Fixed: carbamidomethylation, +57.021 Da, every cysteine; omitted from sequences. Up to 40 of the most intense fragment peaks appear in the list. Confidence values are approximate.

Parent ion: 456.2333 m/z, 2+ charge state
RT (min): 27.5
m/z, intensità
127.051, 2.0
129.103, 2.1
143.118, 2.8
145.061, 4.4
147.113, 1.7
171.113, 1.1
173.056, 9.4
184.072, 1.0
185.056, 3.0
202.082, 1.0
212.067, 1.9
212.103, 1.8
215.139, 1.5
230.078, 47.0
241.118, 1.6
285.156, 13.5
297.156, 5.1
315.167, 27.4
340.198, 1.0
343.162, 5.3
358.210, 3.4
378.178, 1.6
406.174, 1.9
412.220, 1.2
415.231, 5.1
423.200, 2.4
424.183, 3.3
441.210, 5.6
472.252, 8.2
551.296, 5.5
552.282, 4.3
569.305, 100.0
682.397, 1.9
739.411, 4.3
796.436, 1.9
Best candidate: N[Deamidated]GGLPGGPNK
Reliability: 0.99
Mass error: +1.3 ppm
Backbone bonds with an ion: 8 of 9
Protein match: Protein Largen (PRR16, Q569H4)
Protein's organism: Homo sapiens
Measured neutral mass: 910.452 Da
Order not fixed by the main ion series: P8-N9
Matched peaks:
  129.10 y1-H2O
  143.12 internal GL-CO
  145.06 a2
  147.11 y1
  171.11 internal GL
  173.06 b2
  202.08 a3
  212.07 b3-H2O
  212.10 internal PN
  230.08 b3
  285.16 y6(2+)
  315.17 a4
  340.20 y3-H2O
  343.16 b4
  358.21 y3
  415.23 y4
  423.20 internal PGGPN
  472.25 y5
  552.28 y6-NH3
  569.31 y6
  739.41 y8
  796.44 y9

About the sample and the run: organism=Homo sapiens. Proteolysis was carried out with trypsin. Peptides were fragmented with HCD.